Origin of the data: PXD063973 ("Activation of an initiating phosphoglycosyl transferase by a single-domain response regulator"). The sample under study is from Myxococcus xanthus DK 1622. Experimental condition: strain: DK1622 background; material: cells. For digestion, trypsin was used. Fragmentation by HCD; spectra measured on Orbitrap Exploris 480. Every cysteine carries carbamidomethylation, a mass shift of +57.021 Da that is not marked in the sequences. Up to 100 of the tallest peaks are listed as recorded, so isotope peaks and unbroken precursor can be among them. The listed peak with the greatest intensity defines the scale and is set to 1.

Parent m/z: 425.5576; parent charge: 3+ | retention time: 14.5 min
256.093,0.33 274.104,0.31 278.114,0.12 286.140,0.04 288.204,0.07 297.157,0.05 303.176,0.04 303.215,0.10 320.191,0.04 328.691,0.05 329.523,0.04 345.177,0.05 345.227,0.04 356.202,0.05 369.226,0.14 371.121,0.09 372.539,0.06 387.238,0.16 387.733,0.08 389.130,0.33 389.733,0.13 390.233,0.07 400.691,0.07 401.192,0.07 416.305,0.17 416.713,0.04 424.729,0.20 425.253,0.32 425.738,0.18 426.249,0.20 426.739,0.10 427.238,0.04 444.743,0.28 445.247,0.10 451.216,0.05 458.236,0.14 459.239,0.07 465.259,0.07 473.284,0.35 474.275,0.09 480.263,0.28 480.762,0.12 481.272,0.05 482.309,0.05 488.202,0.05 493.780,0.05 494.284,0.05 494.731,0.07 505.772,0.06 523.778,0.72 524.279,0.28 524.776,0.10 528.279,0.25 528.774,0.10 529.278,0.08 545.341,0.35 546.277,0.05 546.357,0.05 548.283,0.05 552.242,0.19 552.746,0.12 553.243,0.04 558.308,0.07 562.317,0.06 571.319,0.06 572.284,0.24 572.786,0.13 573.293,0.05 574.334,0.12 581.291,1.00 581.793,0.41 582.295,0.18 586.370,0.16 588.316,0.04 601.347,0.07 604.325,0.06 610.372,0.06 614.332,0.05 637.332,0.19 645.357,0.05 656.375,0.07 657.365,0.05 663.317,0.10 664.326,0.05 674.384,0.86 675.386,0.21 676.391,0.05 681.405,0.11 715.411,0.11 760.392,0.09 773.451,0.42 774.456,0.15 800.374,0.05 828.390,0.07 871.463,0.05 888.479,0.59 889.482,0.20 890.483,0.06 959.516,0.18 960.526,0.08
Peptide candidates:
- IDSADVEEIRK	99%
PTMs: none
Calculated mass: 1273.6514 Da
Backbone bonds with an ion: 8 of 10
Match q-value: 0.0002
Source protein: Probable transaldolase (tal, Q1CZW4)
Location: 5-15
Taxon: Myxococcus xanthus
Precursor neutral mass: 1273.651 Da
Termini: one end was not made by the enzyme
Ion assignments: y10++ 581.291, y5 674.384, y9++ 523.778, y7 888.479, y6 773.451, y10++ M+1 581.793, y4 545.341, internal DSAD 389.130, internal DSA-H2O 256.093, internal DSA 274.104, y7++ 444.743, y8++ 480.263, y9++ M+1 524.279, internal EEIR 528.279, y10-H2O++ 572.284, y5 M+1 675.386, y7 M+1 889.482, y8 959.516, y10++ M+2 582.295, y6 M+1 774.456, y10-H2O++ M+1 572.786, y8++ M+1 480.762, y2 303.215, y9++ M+2 524.776, y7++ M+1 445.247, internal EEIR M+1 529.278, y8 M+1 960.526, y5-H2O 656.375, y7 M+2 890.483, y5-H2O++ 328.691, y10-H2O++ M+2 573.293, y5 M+2 676.391, internal ADV 286.140